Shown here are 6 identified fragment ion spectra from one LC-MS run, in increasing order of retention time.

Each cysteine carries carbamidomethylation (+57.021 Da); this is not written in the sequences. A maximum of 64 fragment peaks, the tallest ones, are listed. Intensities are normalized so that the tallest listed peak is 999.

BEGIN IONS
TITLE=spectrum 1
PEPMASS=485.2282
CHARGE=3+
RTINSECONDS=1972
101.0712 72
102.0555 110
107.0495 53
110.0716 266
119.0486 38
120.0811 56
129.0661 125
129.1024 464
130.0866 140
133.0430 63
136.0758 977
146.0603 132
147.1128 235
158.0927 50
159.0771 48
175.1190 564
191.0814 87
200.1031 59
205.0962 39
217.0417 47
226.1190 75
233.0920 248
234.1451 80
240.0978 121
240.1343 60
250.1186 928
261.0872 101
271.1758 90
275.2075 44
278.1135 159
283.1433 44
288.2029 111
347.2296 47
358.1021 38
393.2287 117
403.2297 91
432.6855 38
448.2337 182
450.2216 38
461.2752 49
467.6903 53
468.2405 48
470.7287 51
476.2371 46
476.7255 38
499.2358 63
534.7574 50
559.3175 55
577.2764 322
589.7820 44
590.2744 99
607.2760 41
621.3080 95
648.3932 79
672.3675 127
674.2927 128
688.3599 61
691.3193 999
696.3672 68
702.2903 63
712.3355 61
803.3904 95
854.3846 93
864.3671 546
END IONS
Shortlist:
#1 EQQAGHDEGVLDR [98%]
PTMs: none
Calculated mass: 1452.6593 Da
Backbone bonds with an ion: 8 of 12
Residues whose order the peaks leave open: E1-Q3, G9-V10, L11-D12
Identified fragments: Imm-Q 101.0712; a1 102.0555; Imm-H 110.0716; y1-NH3 158.0927; y1 175.1190; b2-H2O 240.0978; y3 403.2297; b9-H2O(2+) 467.6903; y8(2+) 470.7287; y9(2+) 499.2358; y10(2+) 534.7574; y5 559.3175; y11-H2O(2+) 589.7820; y11-NH3(2+) 590.2744; y6 688.3599; y7 803.3904
Probable second peptide in the scan: NYNECIR, 2+, precursor 484.72. Ions: b2 278.1135; y2 288.2029; y3 448.2337; y4 577.2764; y5 691.3193; y6 854.3846

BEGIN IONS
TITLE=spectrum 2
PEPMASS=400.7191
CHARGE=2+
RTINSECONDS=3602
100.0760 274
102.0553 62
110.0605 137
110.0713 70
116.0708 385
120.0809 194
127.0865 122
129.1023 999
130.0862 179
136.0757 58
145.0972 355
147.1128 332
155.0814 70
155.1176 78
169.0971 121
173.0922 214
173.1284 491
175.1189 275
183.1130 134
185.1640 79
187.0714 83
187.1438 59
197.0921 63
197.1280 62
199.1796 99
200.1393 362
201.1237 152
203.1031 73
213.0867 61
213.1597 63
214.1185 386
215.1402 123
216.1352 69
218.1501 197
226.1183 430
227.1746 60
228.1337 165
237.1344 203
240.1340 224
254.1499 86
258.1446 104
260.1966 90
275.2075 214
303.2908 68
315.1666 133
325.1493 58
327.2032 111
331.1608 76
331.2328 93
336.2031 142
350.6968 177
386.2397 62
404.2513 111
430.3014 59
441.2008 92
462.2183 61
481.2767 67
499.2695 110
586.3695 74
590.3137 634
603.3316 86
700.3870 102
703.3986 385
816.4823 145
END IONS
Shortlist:
#1 VHVYVSP [90%]
PTMs: none
Calculated mass: 799.4228 Da
Backbone bonds with an ion: 5 of 6
Residues whose order the peaks leave open: V1-H2
Identified fragments: Imm-H 110.0713; y1 116.0708; Imm-Y 136.0757; y2 203.1031; b2 237.1344; b3 336.2031; b4 499.2695

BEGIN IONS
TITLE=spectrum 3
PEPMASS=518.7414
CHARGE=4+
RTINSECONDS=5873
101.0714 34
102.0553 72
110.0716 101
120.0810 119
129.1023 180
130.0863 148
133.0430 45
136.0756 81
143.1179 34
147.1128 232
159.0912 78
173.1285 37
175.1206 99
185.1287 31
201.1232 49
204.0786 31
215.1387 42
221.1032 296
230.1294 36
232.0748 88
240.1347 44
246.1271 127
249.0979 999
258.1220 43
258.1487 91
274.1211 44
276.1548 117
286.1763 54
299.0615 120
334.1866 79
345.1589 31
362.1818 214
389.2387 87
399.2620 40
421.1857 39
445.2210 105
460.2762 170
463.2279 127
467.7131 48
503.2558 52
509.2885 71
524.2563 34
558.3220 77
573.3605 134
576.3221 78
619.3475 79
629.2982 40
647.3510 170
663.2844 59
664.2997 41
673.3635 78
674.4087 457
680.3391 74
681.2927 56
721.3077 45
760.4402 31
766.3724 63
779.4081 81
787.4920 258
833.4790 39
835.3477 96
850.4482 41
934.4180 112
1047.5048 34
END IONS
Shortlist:
#1 EAHQQSLACIVNYHMDR [90%]
PTMs: only the fixed ones
Calculated mass: 2070.9364 Da
Backbone bonds with an ion: 7 of 16
Residues whose order the peaks leave open: E1-S6, L7-C9, Y13-H14, M15-D16
Identified fragments: Imm-Q 101.0714; a1 102.0553; Imm-H 110.0716; Imm-C(cam) 133.0430; Imm-Y 136.0756; y1 175.1206; y3 421.1857; y7(2+) 467.7131; y8(2+) 524.2563; b6-H2O 663.2844; b6 681.2927; y5 721.3077; y6 835.3477; y7 934.4180; y8 1047.5048

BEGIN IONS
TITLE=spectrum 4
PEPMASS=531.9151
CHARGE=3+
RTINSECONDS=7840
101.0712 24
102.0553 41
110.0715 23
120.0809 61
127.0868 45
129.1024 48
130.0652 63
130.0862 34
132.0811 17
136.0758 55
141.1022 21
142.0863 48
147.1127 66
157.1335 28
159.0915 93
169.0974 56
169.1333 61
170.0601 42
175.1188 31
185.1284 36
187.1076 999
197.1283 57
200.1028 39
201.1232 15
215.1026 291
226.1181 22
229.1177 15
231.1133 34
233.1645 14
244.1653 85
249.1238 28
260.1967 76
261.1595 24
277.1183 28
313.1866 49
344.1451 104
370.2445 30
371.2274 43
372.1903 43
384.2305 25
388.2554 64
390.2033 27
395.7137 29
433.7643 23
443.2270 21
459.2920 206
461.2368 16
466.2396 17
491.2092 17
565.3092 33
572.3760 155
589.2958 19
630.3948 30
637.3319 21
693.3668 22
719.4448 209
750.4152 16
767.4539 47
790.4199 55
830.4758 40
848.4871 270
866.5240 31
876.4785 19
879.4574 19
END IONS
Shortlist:
#1 WMDWNAPQVQYR [90%]
PTMs: none
Calculated mass: 1592.7194 Da
Backbone bonds with an ion: 5 of 11
Residues whose order the peaks leave open: W1-A6, Q10-Y11
Identified fragments: Imm-Q 101.0712; Imm-Y 136.0758; Imm-W 159.0915; y1 175.1188; y6(2+) 395.7137; y3 466.2396; y4 565.3092; y5 693.3668; y6 790.4199
Probable second peptide in the scan: DVEFLAQLK, 2+, precursor 531.80. Ions: y1 147.1127; b2 215.1026; y2 260.1967; b3 344.1451; y3 388.2554; y4 459.2920; y5 572.3760; y6 719.4448; y7 848.4871

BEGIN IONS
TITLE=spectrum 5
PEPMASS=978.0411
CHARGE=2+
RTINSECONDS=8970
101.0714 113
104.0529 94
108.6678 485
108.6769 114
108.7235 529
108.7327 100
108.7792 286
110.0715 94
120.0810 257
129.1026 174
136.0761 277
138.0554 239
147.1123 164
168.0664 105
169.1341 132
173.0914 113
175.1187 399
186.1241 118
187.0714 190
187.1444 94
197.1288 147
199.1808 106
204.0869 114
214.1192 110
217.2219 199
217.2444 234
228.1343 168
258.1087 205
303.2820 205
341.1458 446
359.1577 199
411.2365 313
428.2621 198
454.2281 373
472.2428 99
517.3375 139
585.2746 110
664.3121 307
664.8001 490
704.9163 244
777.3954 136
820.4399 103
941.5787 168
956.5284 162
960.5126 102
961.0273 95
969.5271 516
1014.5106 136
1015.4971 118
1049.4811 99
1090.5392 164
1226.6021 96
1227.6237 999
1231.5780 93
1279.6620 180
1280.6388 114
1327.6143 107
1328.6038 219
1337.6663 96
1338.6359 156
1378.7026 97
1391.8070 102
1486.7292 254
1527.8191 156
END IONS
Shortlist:
#1 NVGFEPVRDTLLSVPGVR [90%]
PTMs: none
Calculated mass: 1954.0636 Da
Backbone bonds with an ion: 5 of 17
Residues whose order the peaks leave open: N1-V2, G3-E5, P6-D9, T10-V14, P15-V17
Identified fragments: Imm-F 120.0810; y1 175.1187; a2 186.1241; b2 214.1192; y4-NH3 411.2365; y4 428.2621; y13(2+) 704.9163; y9 941.5787; precursor-NH3(2+) 969.5271; b9 1014.5106; y13-NH3 1391.8070; b14 1527.8191

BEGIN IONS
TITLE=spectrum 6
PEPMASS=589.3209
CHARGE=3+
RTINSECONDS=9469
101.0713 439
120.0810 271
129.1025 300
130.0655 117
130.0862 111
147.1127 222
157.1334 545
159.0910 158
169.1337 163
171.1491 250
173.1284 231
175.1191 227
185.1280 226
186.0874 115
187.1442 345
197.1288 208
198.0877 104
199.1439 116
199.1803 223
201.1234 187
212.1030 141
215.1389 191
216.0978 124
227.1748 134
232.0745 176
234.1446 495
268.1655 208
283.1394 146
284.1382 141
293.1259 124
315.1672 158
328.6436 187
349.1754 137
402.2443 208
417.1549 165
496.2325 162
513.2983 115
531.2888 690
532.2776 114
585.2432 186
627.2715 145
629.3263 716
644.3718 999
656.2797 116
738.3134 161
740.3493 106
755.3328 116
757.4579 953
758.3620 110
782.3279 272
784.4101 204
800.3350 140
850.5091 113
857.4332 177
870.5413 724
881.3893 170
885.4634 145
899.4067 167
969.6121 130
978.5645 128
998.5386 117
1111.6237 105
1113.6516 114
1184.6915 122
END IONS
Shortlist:
#1 TLANLPWIVEPGQEAK [90%]
PTMs: none
Calculated mass: 1764.9410 Da
Backbone bonds with an ion: 7 of 15
Residues whose order the peaks leave open: T1-L2, A3-L5, P6-I8, G12-A15
Identified fragments: Imm-Q 101.0713; y1-H2O 129.1025; y1-NH3 130.0862; y1 147.1127; Imm-W 159.0910; a2 187.1442; b2-H2O 197.1288; y2-NH3 201.1234; b2 215.1389; b3-H2O 268.1655; int PGQ 283.1394; y6(2+) 315.1672; b5 513.2983; y5 532.2776; y6 629.3263; y7-H2O 740.3493; y7 758.3620; y8 857.4332
Probable second peptide in the scan: ACANPAAGSVILLENLR, 3+, precursor 590.32. Ions: y1 175.1191; b2 232.0745; y3 402.2443; b4 417.1549; y4 531.2888; b6 585.2432; y5 644.3718; b7 656.2797; y6 757.4579; b9 800.3350; y7 870.5413; b10 899.4067; y8 969.6121; y11 1184.6915

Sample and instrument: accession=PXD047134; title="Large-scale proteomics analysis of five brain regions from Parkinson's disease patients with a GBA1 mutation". Derived from Homo sapiens. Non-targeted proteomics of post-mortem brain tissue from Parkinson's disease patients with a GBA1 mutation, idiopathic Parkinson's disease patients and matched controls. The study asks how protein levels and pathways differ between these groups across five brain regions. Tissue lysed in 5% SDS, S-Trap digestion with trypsin, nanoUPLC C18 (T3 HSS) 150 min gradient, Q Exactive HFX, data-dependent acquisition Top20. Sample details: material: brain tissue; clinical group: idiopathic Parkinson's disease. The proteins were cleaved with trypsin. For these spectra the fragmentation method was HCD.